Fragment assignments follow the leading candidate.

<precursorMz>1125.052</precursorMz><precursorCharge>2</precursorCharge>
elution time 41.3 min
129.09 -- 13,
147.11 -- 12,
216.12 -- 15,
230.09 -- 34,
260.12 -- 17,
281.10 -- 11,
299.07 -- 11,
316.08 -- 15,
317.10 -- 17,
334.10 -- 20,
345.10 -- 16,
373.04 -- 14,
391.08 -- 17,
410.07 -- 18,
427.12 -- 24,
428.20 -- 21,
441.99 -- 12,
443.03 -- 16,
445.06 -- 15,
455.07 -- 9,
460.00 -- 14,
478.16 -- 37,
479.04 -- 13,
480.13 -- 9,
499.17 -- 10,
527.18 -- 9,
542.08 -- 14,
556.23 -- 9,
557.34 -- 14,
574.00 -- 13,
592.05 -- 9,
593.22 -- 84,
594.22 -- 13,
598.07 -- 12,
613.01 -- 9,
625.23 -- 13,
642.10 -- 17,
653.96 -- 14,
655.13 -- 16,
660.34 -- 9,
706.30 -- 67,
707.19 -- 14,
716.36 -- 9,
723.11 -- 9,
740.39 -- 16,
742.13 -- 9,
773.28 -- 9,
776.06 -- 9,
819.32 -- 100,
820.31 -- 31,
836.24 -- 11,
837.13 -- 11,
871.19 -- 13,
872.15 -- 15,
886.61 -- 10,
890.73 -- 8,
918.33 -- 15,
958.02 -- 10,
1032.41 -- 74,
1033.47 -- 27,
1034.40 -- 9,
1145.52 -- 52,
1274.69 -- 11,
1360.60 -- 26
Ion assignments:
| m/z | ion |
|---|---|
| 129.09 | y1-H2O |
| 147.11 | y1 |
| 230.09 | b2 |
| 260.12 | y2 |
| 299.07 | b3-H2O |
| 317.10 | b3 |
| 373.04 | y3-H2O |
| 391.08 | y3 |
| 427.12 | b4-H2O |
| 445.06 | b4 |
| 478.16 | y4 |
| 479.04 | y4 M+1 |
| 574.00 | b5 |
| 593.22 | y5 |
| 594.22 | y5 M+1 |
| 706.30 | y6 |
| 707.19 | y6 M+1 |
| 776.06 | b7 |
| 819.32 | y7 |
| 820.31 | y7 M+1 |
| 871.19 | b8-H2O |
| 872.15 | b8-NH3 |
| 918.33 | y8 |
| 1032.41 | y9 |
| 1033.47 | y9 M+1 |
| 1145.52 | y10 |
| 1360.60 | y12 |
Best match: DNSQEDSLSQINVLIDSMIK
Reliability: high
Calculated monoisotopic mass: 2248.0893 Da
Backbone bonds with an ion: 16 of 19
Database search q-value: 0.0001
Precursor neutral mass: 2248.089 Da

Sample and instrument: Species listed for the study: Drosophila melanogaster and Homo sapiens. Experimental condition: strain: S2. The protease used was trypsin. Spectra were acquired on Orbitrap Fusion. The fragment scans are low resolution (about ±0.5 m/z).